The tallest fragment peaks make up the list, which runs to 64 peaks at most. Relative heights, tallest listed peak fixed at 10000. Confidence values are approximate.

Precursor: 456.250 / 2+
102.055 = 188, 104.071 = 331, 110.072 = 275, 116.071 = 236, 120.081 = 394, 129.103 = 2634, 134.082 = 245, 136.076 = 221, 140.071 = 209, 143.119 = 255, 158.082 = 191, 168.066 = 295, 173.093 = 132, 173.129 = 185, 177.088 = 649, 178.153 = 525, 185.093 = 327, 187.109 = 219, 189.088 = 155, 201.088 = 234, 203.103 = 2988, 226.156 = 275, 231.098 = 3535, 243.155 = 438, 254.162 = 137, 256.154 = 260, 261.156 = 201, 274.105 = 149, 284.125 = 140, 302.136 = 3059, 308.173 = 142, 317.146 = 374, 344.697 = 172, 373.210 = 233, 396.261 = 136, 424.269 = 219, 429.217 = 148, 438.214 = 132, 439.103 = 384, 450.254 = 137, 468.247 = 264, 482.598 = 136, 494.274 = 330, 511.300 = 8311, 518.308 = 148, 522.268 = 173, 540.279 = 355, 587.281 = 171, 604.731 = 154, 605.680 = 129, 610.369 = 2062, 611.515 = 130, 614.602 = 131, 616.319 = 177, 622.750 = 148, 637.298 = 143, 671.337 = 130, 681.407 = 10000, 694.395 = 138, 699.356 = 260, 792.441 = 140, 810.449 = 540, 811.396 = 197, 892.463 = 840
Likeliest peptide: TEAVPRAPA (very strong)
Modifications: none; Theoretical neutral mass: 910.4872 Da; Explained intensity: 70%; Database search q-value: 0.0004; Species: Homo sapiens; Precursor neutral mass: 910.485 Da
Peaks accounted for:
y7	681.407
y5	511.300
b2	231.098
b3	302.136
a2	203.103
y6	610.369
y8	810.449
y5-NH3	494.274
y5²⁺	256.154
internal EA	201.088
y2	187.109
internal AVPR	424.269
E immonium	102.055
y8-H2O	792.441
b3-H2O	284.125
internal PR	254.162
internal EA-CO	173.093

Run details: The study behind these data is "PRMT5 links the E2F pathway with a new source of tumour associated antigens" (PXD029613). The origin of the sample is Homo sapiens. Immunopeptidomics of HLA class I peptides from HCT116 colon cancer cells treated with the PRMT5 inhibitor T1-44 or DMSO vehicle. The aim is to find retained-intron-derived peptides presented on MHC class I after PRMT5 inhibition. Peptides analyzed as is, no protease digest. Note that the instrument was Orbitrap Fusion Lumos.